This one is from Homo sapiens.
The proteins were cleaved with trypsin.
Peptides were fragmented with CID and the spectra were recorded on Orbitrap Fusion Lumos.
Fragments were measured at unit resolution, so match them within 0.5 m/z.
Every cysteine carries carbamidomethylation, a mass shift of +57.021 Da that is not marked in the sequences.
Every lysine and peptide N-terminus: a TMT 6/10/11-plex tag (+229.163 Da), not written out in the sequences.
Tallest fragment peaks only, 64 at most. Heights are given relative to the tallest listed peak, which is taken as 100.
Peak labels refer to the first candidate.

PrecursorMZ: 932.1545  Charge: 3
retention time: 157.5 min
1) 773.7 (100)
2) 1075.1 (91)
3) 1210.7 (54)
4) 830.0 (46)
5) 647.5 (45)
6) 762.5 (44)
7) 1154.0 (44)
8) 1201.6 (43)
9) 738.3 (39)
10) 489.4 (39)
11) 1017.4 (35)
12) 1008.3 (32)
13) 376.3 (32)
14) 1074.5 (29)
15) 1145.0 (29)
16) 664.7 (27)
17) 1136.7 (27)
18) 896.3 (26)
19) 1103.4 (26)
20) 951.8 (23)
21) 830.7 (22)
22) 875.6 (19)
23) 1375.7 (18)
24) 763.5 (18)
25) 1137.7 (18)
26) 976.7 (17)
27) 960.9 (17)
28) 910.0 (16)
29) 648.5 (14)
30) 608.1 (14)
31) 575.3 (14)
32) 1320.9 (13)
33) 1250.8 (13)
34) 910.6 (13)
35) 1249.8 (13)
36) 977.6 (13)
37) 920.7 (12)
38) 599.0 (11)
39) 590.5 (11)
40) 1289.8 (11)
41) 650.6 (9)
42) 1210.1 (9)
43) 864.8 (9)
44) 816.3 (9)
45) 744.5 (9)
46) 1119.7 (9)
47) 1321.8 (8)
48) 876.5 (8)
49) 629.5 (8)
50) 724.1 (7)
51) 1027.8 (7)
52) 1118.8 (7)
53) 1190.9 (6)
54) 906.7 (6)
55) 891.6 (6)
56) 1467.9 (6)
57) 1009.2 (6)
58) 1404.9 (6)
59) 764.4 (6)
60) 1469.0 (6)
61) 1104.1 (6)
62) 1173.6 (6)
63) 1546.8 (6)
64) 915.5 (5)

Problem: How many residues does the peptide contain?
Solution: A total of 23 residues.

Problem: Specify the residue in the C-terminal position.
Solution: Lysine, symbol K.

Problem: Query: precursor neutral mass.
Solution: Subtract 1.00728 from the m/z and multiply the result by 3: 2793.442 Da.

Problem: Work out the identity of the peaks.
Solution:
* 376.3 = y1 +K
* 489.4 = y2 +L
* 590.5 = y3 +T
* 647.5 = y4 +G
* 762.5 = y5 +D
* 875.6 = y6 +L
* 976.7 = y7 +T
* 1136.7 = y8 +C
* 1249.8 = y9 +L
* 1320.9 = y10 +A
* 1467.9 = y11 +F
* 891.6 = y15^2
* 1190.9 = y21^2
* 608.1 = b11^2
* 664.7 = b12^2 +L
* 738.3 = b13^2 +F
* 773.7 = b14^2 +A
* 830.0 = b15^2 +L
* 910.0 = b16^2 +C
* 960.9 = b17^2 +T
* 1017.4 = b18^2 +L
* 1074.5 = b19^2 +D
* 1103.4 = b20^2 +G
* 1154.0 = b21^2 +T
* 629.5 = y4-H2O
* 744.5 = y5-H2O
* 1118.8 = y8-H2O
* 1119.7 = y8-NH3
* 599.0 = b11-H2O^2
* 1008.3 = b18-H2O^2
* 1210.1 = b22^2 or y22-H2O^2
* 648.5 = y4+i
* 763.5 = y5+i
* 876.5 = y6+i
* 977.6 = y7+i
* 1137.7 = y8+i
* 1321.8 = y10+i
* 1469.0 = y11+i

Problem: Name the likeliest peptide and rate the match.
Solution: QGHGTESSGSGLFALCTLDGTLK, probability 99%

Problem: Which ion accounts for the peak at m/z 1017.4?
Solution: m/z 1017.4 is due to b18^2, that is, the first 18 residues (QGHGTESSGSGLFALCTL), charge 2+.

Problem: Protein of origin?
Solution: KICSTOR complex protein ITFG2 (ITFG2, Q969R8), residues 264 to 286.

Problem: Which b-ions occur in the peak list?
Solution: b11, b12, b13, b14, b15, b16, b17, b18, b19, b20 and b21.

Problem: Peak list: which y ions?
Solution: y1, y2, y3, y4, y5, y6, y7, y8, y9, y10, y11, y15 and y21.